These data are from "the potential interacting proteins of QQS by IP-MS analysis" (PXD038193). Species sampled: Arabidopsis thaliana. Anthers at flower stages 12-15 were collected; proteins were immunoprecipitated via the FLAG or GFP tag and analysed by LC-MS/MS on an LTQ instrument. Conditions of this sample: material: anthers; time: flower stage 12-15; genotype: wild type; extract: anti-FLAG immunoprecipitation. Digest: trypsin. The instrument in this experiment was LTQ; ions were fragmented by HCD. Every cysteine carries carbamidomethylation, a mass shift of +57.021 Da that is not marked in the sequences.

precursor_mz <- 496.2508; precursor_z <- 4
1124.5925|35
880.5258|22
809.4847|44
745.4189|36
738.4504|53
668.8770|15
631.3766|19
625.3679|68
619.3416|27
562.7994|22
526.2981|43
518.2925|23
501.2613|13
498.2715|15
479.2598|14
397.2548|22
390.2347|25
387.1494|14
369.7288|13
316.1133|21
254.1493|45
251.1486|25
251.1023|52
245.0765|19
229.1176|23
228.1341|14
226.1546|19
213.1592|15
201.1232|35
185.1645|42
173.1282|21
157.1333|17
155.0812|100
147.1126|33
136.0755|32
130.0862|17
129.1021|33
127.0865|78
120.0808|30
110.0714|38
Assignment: DYIHVMDLADGHVAALNK - 0.60
Observed mass: 1980.974 Da
Fragment assignments: 147.1126 = y1, 498.2715 = y10++, 129.1021 = y1-H2O, 130.0862 = y1-NH3, 251.1023 = a2, 110.0714 = Imm-H, 136.0755 = Imm-Y
Apparently also in the isolation window: VTALSGVLNLQGSVK (3+, m/z 495.96): 201.1232 = b2, 390.2347 = y4, 518.2925 = y5, 631.3766 = y6, 745.4189 = y7